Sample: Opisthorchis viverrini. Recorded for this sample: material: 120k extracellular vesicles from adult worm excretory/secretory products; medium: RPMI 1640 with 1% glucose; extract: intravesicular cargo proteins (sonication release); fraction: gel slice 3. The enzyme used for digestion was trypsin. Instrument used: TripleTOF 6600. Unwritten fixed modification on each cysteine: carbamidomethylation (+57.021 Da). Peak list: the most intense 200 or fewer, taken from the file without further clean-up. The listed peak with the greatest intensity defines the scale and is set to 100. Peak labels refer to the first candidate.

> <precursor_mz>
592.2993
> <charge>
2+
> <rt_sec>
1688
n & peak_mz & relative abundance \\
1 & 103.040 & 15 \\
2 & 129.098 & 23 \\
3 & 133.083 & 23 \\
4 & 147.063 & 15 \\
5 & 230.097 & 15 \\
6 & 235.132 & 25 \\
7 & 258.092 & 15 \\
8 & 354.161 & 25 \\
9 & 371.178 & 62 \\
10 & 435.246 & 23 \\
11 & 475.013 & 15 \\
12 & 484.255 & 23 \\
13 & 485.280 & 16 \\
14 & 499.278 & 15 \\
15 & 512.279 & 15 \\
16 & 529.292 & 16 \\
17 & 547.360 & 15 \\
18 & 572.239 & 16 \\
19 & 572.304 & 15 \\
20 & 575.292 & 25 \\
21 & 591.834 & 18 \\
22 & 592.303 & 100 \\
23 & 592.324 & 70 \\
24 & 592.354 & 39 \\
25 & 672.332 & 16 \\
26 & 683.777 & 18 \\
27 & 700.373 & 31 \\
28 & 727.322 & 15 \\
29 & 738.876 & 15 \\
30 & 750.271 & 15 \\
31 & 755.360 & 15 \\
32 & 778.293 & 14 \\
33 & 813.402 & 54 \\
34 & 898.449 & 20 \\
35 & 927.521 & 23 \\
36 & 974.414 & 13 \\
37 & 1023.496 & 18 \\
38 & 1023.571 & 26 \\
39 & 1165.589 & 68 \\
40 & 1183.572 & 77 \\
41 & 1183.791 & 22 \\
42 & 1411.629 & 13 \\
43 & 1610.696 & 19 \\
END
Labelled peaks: 572.30 -> y_4; 700.37 -> y_5; 813.40 -> y_6; 1023.57 -> y_8; 512.28 -> y_8++; 258.09 -> b_2; 371.18 -> b_3; 484.26 -> b_4; 230.10 -> a_2; 592.30 -> p++
ID: CPLLQSFYR, secure
Mods: only the fixed ones
Formula: C54H82N14O14S
Theoretical neutral mass: 1182.5856 Da